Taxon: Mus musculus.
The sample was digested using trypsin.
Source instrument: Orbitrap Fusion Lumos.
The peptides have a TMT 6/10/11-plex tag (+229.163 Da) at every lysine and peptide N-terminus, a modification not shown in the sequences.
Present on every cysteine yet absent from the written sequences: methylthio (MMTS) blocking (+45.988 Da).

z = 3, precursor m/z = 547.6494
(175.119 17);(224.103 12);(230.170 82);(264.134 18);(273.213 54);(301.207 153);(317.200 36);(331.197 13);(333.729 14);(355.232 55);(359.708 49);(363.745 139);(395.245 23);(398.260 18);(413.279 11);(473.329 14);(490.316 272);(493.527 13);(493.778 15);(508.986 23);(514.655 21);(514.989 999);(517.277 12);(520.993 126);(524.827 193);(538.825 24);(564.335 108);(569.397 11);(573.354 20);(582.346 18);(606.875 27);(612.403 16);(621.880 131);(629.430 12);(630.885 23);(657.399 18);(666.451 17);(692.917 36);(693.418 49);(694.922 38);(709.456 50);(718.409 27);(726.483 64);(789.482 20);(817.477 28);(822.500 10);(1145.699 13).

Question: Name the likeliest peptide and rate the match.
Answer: APPS[Phospho]PGVPPKR
P(correct): 99%
Lower-ranked matches: none

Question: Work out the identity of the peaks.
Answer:
mz,ion
175.119,y1
230.170,tag ion
273.213,a1
301.207,b1
355.232,y4-NH3 2+
363.745,y4 2+
398.260,b2
413.279,y5 2+
490.316,y7 2+
514.989,precursor-H3PO4 3+
524.827,y8-H3PO4 2+
564.335,b4-H3PO4
573.354,y9-H3PO4 2+
612.403,y3-NH3
621.880,y10-H3PO4 2+
629.430,y3
709.456,y4-NH3
718.409,b6-H3PO4
726.483,y4
817.477,b7-H3PO4
1145.699,y9-H3PO4

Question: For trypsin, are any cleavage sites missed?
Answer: 1 missed, following K10.

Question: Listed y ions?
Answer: y1, y3, y4, y5 and y7.

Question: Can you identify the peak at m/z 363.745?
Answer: The identity of the m/z 363.745 peak is y4 2+: the last 4 residues (PPKR), charge 2+.

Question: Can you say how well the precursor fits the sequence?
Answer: Computed m/z 547.6478, giving +2.9 ppm error.